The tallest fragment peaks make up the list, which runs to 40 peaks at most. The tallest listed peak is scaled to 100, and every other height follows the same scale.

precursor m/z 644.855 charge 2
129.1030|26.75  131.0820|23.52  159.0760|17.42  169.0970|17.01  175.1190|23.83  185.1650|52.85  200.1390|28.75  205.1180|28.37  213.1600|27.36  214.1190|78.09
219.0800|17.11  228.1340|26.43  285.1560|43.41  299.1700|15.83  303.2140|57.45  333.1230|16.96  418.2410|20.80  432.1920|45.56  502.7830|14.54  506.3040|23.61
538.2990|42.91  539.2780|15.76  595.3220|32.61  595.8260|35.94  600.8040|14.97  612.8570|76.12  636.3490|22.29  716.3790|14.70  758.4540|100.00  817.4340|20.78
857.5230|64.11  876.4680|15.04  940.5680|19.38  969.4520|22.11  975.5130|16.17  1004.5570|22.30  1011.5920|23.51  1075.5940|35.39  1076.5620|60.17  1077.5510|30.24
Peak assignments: 303.2140 y2 | 418.2410 y3 | 758.4540 y6 | 857.5230 y7 | 1004.5570 y8 | 502.7830 y8(2+) | 1075.5940 y9 | 538.2990 y9(2+) | 595.3220 y10(2+) | 214.1190 b2 | 285.1560 b3 | 432.1920 b4 | 129.1030 y1-H2O | 1011.5920 y9-CH4SO | 506.3040 y9-CH4SO(2+) | 612.8570 parent-CH4SO(2+) | 636.3490 parent-NH3(2+) | 185.1650 int VI-CO | 200.1390 int IN-CO | 213.1600 int VI | 219.0800 int AM(+15.99) | 228.1340 int IN | 333.1230 int NAM(+15.99) | 595.8260 y10(2+)+i
Top candidate: VNAM(+15.99)VINIDRK
Confidence: almost certain
Alternative assignments: none close
Molecular formula: C54H97N17O17S
Bonds covered: 7 of 10
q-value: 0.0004
Organism: Burkholderia thailandensis
Order not fixed by the main ion series: I6-I8, R10-K11

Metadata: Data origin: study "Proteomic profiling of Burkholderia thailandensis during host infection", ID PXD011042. The study covers Homo sapiens and Burkholderia thailandensis. Sample conditions: extract: total lysate (input); fraction: gel band 10. Digest: trypsin. The instrument used was Q Exactive.